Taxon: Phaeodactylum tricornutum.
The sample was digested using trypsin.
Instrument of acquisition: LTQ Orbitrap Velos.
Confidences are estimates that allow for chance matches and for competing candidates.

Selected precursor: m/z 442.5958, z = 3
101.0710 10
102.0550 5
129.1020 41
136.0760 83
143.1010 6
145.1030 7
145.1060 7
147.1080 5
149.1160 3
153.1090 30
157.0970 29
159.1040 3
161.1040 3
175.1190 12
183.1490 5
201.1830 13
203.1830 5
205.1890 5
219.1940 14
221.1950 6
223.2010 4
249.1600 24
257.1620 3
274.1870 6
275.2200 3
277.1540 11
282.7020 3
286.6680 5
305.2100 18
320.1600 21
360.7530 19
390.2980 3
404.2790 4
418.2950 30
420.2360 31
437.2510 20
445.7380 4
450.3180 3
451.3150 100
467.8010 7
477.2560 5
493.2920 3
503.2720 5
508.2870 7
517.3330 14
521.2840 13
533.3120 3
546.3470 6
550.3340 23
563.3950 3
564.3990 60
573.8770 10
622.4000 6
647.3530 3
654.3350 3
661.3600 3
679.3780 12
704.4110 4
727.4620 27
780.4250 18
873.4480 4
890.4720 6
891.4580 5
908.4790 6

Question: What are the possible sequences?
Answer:
* [+304.2054]-IQTELYVR [0.99]

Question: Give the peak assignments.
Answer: immonium Q (101.07) | immonium E (102.06) | immonium Y (136.08) | y1 (175.12) | y2-NH3 (257.16) | y2 (274.19) | cleaved tag (305.21) | a1 (390.30) | b1 (418.30) | y3 (437.25) | y7-H2O^2 (445.74) | y4-NH3 (533.31) | b2 (546.35) | y4 (550.33) | y5-H2O (661.36) | y5 (679.38) | y6 (780.43) | y7-H2O (890.47) | y7-NH3 (891.46) | y7 (908.48)

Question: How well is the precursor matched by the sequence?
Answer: From the calculated m/z, 442.5959, an error of -0.1 ppm follows.

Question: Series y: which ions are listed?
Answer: y1, y2, y3, y4, y5, y6 and y7.